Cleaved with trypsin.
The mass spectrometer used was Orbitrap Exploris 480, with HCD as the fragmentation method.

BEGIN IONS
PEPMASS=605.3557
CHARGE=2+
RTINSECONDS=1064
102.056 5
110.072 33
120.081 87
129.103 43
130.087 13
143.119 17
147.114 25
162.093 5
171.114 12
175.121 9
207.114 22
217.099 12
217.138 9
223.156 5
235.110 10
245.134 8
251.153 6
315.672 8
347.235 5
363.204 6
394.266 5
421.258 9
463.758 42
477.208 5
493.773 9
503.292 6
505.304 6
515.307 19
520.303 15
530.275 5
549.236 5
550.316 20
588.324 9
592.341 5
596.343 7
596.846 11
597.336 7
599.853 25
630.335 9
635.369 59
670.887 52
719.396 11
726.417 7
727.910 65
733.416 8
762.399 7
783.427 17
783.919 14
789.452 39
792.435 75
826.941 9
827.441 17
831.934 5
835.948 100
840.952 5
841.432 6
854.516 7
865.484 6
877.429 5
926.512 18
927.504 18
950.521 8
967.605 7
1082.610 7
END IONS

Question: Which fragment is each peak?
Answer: y1 +K = 147.114, y3 +SL = 347.235, y5 +GT = 505.304, y8 +GNL = 789.452, y9 +H = 926.512, y9²⁺ = 463.758, y10²⁺ +L = 520.303, b2 +GL = 171.114, b4 +LH = 421.258, b10 = 950.521, y1-H2O = 129.103, y1-NH3 = 130.087, a2 = 143.119, precursor-H2O²⁺ = 596.343, precursor-NH3²⁺ = 596.846, H immonium = 110.072

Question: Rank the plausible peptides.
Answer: GLLHGNLGTSLK
Confidence in the match: 99%
Close rivals: none close

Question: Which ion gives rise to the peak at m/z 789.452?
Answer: The peak at m/z 789.452 comes from y8, that is, the last 8 residues (GNLGTSLK), charge 1+.